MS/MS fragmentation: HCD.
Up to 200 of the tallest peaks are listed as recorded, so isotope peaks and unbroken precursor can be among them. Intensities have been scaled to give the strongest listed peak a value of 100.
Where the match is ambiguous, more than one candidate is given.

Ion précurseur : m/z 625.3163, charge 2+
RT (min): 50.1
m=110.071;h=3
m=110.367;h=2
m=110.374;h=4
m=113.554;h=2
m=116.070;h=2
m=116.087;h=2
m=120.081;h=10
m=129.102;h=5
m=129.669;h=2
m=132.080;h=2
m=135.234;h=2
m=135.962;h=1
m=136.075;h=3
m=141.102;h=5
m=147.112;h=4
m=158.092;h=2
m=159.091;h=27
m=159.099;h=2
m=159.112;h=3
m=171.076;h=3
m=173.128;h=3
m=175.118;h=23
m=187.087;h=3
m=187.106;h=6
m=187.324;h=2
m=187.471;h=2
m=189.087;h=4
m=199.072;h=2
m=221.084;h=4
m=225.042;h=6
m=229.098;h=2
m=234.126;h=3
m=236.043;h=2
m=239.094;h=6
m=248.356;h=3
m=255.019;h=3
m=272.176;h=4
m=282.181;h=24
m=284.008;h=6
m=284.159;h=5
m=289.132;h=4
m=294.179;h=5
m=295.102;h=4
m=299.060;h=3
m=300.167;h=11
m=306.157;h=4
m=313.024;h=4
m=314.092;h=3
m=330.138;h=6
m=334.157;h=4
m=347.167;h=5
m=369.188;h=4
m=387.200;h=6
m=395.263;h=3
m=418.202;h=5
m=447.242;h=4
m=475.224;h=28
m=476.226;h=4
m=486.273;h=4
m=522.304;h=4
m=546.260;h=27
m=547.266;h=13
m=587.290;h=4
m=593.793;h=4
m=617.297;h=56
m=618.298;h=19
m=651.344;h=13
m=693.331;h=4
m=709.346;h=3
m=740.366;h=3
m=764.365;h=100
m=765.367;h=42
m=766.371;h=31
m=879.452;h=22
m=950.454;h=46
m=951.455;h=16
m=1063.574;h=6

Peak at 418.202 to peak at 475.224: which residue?
Here the gap is 57.022, a match for glycine (G) with its residue mass of 57.021.

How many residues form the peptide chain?
Residues: 12.

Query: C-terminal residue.
Residue: arginine (R).

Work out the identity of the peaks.
175.118,y1 +R
347.167,y3 +GD
418.202,y4 +A
475.224,y5 +G
546.260,y6 +A
617.297,y7 +A
764.365,y8 +F
187.106,b2 +VS
486.273,b4 +LW
158.092,y1-NH3
330.138,y3-NH3
282.181,b3-H2O
159.112,a2
272.176,internal LW-CO
300.167,internal LW
369.188,internal SLW-H2O
387.200,internal SLW
476.226,internal WFAA
120.081,Imm-F
159.091,Imm-W
547.266,y6 isotope
618.298,y7 isotope
765.367,y8 isotope
766.371,y8 2nd isotope

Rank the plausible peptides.
VSLWFAAGAGDR
Reliability: near certain

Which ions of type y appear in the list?
y1, y3, y4, y5, y6, y7 and y8.

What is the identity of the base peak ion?
The ion y8 accounts for m/z 764.365: the last 8 residues (FAAGAGDR), charge 1+.